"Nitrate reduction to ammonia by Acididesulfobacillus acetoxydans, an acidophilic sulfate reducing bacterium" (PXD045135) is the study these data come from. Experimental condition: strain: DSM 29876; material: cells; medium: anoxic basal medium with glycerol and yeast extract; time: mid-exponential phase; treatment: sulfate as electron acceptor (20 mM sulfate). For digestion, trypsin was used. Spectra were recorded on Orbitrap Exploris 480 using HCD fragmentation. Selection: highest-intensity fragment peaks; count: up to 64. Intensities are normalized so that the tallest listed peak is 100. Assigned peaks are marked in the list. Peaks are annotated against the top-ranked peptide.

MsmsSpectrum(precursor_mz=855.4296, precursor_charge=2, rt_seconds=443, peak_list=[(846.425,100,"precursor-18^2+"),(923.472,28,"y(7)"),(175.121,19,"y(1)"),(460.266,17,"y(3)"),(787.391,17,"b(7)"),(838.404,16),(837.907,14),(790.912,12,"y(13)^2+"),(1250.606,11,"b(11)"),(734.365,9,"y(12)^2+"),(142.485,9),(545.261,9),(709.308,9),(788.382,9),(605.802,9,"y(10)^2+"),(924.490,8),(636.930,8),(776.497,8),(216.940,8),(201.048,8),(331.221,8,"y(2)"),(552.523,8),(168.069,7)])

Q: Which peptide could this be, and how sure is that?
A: ELKETADKYGDERR
Estimated probability: 99%